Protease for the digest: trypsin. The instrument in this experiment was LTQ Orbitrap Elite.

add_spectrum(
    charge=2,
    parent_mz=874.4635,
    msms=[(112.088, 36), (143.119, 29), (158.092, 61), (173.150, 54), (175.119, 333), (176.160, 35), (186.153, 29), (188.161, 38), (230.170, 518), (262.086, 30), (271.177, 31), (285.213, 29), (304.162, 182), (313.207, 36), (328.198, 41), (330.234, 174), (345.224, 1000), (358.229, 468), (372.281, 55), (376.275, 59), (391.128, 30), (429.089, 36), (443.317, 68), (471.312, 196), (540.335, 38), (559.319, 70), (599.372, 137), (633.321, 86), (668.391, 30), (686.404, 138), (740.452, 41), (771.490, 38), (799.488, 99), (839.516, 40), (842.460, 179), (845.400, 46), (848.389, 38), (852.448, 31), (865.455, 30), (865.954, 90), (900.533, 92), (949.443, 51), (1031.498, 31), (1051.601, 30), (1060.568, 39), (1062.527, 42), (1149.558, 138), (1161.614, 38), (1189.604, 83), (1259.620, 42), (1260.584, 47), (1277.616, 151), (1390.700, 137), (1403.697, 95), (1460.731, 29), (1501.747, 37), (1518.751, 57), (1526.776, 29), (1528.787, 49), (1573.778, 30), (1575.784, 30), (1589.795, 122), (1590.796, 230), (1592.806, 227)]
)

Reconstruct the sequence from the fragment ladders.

The neutral mass is 1746.912 Da for the 2+ precursor at m/z 874.4635.

From the C-terminus, the y series, with water plus one proton (19.018) as its origin:
y1 175.119: +156.101 = R
y3 345.224: +170.105 = possibly A + V, or G + L/I
y5 559.319: +214.095 = possibly D + V
y7 848.389: +289.070 = possibly C(+57.02) + E
y8 949.443: +101.054 = T
y9 1062.527: +113.084 = L/I
y10 1149.558: +87.031 = S
y11 1277.616: +128.058 = Q
y12 1390.700: +113.084 = L/I
From the last y ion to the whole peptide (MH+): 357.22 = Q with the terminal +229.16

b series from the N-terminal end, starting value H+ (1.007):
b1 358.229: +357.222 = Q with the terminal +229.16
b2 471.312: +113.083 = L/I
b3 599.372: +128.060 = Q
b4 686.404: +87.032 = S
b5 799.488: +113.084 = L/I
b6 900.533: +101.045 = T
b7 1060.568: +160.035 = C(+57.02)
b8 1189.604: +129.036 = E
b10 1403.697: +214.093 = possibly D + V
b11 1460.731: +57.034 = G
MH+ less water exceeds the last b ion by 269.18, corresponding to possibly L/I + R

Between the cleavages of b 1460.731 and y 175.119, by the precursor mass: 113.08 = L/I

Putting the steps together: (+229.16)-QLQSLTC(+57.02)E<gap 214.093>GLR. This is not a full sequence. Read L as L or I.

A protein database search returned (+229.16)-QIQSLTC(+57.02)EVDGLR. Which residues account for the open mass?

Gap 214.093 -> VD (214.095)
Peptide mass: 1746.914 Da (calculated).

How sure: near certain, 99%
Identified fragments: 112.088 Imm-R-17; 158.092 y(1)-17; 175.119 y(1); 230.170 whole tag; 262.086 int(TC(+57.02)); 271.177 y(2)-17; 328.198 y(3)-17; 330.234 a(1); 345.224 y(3); 358.229 b(1); 391.128 int(TC(+57.02)E); 443.317 a(2); 471.312 b(2); 559.319 y(5); 599.372 b(3); 668.391 b(4)-18; 686.404 b(4); 771.490 a(5); 799.488 b(5); 848.389 y(7); 865.455 precursor-18^2; 865.954 precursor-17^2; 900.533 b(6); 949.443 y(8); 1060.568 b(7); 1062.527 y(9); 1149.558 y(10); 1161.614 a(8); 1189.604 b(8); 1260.584 y(11)-17; 1277.616 y(11); 1390.700 y(12); 1403.697 b(10); 1460.731 b(11)